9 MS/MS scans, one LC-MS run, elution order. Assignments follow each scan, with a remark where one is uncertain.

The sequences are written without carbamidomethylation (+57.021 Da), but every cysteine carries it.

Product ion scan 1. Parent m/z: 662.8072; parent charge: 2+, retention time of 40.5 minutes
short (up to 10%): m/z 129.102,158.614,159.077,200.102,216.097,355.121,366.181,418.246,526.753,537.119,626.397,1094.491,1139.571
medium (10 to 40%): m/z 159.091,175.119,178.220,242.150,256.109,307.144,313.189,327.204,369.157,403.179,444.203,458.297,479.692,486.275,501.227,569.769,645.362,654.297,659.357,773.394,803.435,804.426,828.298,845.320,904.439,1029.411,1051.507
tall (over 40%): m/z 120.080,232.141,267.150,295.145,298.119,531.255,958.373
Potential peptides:
1. WSFMNKPSDGR - 0.99
Explained peaks: 120.08 -> F immonium; 159.09 -> W immonium; 175.12 -> y1; 232.14 -> y2; 256.11 -> b2-H2O; 313.19 -> int KPS; 403.18 -> b3-H2O; 444.20 -> y8-NH3^2; 531.26 -> y5; 569.77 -> y10^2; 654.30 -> parent-NH3^2; 659.36 -> y6; 773.39 -> y7; 904.44 -> y8; 1051.51 -> y9

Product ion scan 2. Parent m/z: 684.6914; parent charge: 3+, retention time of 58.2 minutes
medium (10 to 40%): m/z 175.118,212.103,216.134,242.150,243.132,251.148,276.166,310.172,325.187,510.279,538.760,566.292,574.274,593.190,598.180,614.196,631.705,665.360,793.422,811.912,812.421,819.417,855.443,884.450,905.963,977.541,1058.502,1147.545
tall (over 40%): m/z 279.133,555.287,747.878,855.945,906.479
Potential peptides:
1. GALTSKPYAFTARPWETR - 0.90
Explained peaks: 175.12 -> y1; 242.15 -> b3; 276.17 -> y2; 325.19 -> b4-H2O; 747.88 -> y12^2; 855.44 -> y14^2; 855.95 -> y14^2 isotope; 905.96 -> y15^2

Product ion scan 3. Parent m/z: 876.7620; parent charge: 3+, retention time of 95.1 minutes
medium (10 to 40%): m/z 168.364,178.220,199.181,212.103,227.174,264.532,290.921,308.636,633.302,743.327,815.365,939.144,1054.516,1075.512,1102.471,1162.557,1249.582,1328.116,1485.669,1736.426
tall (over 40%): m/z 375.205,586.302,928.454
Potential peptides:
1. ILERSHSTEPN[Deamidated]LSSFLNDPNPMK with an M+1 precursor - 0.90
Explained peaks: 199.18 -> a2; 212.10 -> int PN; 227.17 -> b2; 375.21 -> y3; 586.30 -> y5; 633.30 -> b11^2; 815.37 -> y7; 928.45 -> y8; 1075.51 -> y9; 1162.56 -> y10; 1249.58 -> y11

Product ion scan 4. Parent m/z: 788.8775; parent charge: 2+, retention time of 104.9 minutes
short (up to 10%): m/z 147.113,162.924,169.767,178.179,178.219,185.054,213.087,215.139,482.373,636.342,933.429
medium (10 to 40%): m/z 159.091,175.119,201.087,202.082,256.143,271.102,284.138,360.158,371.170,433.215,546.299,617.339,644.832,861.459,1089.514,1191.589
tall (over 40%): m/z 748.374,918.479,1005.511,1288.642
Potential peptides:
1. NSSPWSGLMALGNSR - 0.99
Explained peaks: 159.09 -> W immonium; 175.12 -> y1; 185.05 -> b2-NH3; 202.08 -> b2; 256.14 -> int PW-CO; 271.10 -> b3-H2O; 284.14 -> int PW; 371.17 -> int SPW; 433.22 -> y4; 546.30 -> y5; 617.34 -> y6; 644.83 -> y12^2; 748.37 -> y7; 861.46 -> y8; 918.48 -> y9; 1005.51 -> y10; 1191.59 -> y11; 1288.64 -> y12

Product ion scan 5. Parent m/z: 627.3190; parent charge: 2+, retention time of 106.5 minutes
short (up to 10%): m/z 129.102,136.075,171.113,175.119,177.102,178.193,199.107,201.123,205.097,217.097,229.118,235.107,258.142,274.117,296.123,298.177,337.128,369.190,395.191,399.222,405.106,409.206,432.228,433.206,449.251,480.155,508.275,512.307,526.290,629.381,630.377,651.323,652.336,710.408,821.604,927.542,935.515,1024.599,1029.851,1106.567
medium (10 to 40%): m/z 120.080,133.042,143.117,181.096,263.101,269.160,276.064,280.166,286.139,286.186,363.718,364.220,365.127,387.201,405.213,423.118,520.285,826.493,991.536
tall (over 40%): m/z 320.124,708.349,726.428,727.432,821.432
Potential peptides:
1. FDGILGMAYPR[Methyl] - 0.80
Explained peaks: 120.08 -> F immonium; 136.08 -> Y immonium; 143.12 -> int GI-CO; 171.11 -> int GI; 235.11 -> a2; 263.10 -> b2; 269.16 -> y2-NH3; 286.14 -> int DGI; 286.19 -> y2; 320.12 -> b3; 399.22 -> int DGIL; 405.21 -> a4; 433.21 -> b4; 449.25 -> y3; 520.29 -> y4; 651.32 -> y5; 708.35 -> y6; 821.43 -> y7; 991.54 -> y9; 1106.57 -> y10

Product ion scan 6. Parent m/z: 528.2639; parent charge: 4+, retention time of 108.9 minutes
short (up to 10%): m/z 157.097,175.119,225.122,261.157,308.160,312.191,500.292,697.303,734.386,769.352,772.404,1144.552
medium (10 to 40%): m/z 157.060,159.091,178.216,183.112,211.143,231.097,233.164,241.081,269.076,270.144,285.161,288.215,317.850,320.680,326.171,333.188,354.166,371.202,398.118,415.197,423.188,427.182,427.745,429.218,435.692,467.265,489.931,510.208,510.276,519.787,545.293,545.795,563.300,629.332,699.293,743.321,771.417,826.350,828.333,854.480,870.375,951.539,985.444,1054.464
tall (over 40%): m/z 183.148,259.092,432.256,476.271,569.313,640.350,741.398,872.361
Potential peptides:
1. LFETVEELSSPLTAHVTGR and an aluminium ion in place of three protons (+23.958 Da), position not fixed by the fragments - 0.90
Explained peaks: 175.12 -> y1; 183.15 -> int PL-CO; 211.14 -> int PL; 231.10 -> int EE-CO; 233.16 -> a2; 241.08 -> int EE-H2O; 259.09 -> int EE; 261.16 -> b2; 285.16 -> y5^2; 312.19 -> int PLT; 317.85 -> y9^3; 320.68 -> y6^2; 333.19 -> y3; 371.20 -> y7^2; 427.75 -> y8^2; 432.26 -> y4; 467.27 -> y9-H2O^2; 476.27 -> y9^2; 519.79 -> y10^2; 563.30 -> y11^2; 569.31 -> y5; 640.35 -> y6; 741.40 -> y7; 743.32 -> b6; 854.48 -> y8; 872.36 -> b7; 951.54 -> y9; 985.44 -> b8; 1054.46 -> b9-H2O

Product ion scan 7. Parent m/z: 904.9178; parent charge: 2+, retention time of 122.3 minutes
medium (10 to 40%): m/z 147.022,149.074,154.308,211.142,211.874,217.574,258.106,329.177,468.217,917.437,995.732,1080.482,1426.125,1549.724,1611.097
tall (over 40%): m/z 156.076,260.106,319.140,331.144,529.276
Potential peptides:
1. MQAADVLYDCLPLYH - 0.90
Explained peaks: 156.08 -> y1; 211.14 -> int LP; 258.11 -> int AAD; 260.11 -> b2; 319.14 -> y2; 331.14 -> b3; 529.28 -> y4; 1080.48 -> y8; 1549.72 -> y13

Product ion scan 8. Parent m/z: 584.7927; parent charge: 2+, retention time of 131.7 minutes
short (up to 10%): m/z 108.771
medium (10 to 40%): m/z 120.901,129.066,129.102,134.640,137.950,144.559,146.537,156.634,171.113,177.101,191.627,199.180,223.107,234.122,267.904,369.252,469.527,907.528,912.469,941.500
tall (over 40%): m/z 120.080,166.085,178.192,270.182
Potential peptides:
1. IGVVVGNCFGF - 0.99
Explained peaks: 120.08 -> F immonium; 166.09 -> y1; 171.11 -> b2; 223.11 -> y2; 270.18 -> b3; 369.25 -> b4

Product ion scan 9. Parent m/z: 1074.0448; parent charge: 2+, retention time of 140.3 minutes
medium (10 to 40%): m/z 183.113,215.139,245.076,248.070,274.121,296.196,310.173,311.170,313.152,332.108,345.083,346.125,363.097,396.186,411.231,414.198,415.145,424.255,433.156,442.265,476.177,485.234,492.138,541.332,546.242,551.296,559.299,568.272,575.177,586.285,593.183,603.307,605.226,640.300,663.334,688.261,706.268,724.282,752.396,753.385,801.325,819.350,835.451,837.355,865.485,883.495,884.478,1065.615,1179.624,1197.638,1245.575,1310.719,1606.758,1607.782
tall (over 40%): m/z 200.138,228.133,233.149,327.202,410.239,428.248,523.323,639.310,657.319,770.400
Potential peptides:
1. NLVTLPNTTATAILCSDETI - 0.90
Explained peaks: 200.14 -> a2; 215.14 -> y2-H2O; 228.13 -> b2; 233.15 -> y2; 245.08 -> int DE; 248.07 -> int CS; 274.12 -> int LC; 310.17 -> b3-NH3; 327.20 -> b3; 332.11 -> int SDE; 345.08 -> int CSD-H2O; 346.13 -> int DET; 363.10 -> int CSD; 410.24 -> b4-H2O; 414.20 -> int PNTT; 428.25 -> b4; 433.16 -> int SDET; 476.18 -> int LCSD; 485.23 -> int PNTTA; 492.14 -> int CSDE; 523.32 -> b5-H2O; 541.33 -> b5; 546.24 -> y5-H2O; 706.27 -> y6-H2O; 724.28 -> y6; 819.35 -> y7-H2O; 835.45 -> b8-H2O; 837.36 -> y7; 1179.62 -> b12-H2O; 1197.64 -> b12; 1310.72 -> b13; 1606.76 -> y15

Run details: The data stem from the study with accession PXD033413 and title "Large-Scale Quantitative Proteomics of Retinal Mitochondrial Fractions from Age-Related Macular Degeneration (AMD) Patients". This one is from Homo sapiens. Sample details: material: retinal pigment epithelium, organelle-enriched fraction; clinical group: early AMD (Minnesota Grading System stage 2). Proteins were digested with trypsin. MS used: Orbitrap Fusion Lumos.